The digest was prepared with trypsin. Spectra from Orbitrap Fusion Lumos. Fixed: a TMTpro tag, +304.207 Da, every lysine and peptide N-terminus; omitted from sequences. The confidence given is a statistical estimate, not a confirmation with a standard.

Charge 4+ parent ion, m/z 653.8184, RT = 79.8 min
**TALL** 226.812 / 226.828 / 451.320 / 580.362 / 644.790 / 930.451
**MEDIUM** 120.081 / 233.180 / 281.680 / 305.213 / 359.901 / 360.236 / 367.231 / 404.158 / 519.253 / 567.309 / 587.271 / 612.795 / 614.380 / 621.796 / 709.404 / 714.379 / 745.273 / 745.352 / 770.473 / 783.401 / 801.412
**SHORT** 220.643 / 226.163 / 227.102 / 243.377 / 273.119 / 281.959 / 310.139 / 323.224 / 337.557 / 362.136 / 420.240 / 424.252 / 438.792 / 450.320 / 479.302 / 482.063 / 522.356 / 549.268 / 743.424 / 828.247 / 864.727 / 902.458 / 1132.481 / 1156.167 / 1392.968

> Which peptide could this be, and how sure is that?
DFFSEPETMETDGLEEK (99%)

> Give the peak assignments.
451.320 [y1]; 580.362 [y2]; 930.451 [b5]; 567.309 [b2]; 120.081 [imm F]; 714.379 [b3]; 709.404 [y3]; 783.401 [b4-H2O]; 801.412 [b4]; 305.213 [whole tag]; 281.680 [y2-H2O 2+]; 362.136 [internal-ETM]; 420.240 [b1]; 902.458 [a5]; 226.163 [y1 2+]

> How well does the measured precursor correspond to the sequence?
Expected m/z 653.8197; deviation -2.0 ppm.

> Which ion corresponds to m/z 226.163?
That's y1 2+ at m/z 226.163, in other words the last residue (K), charge 2+.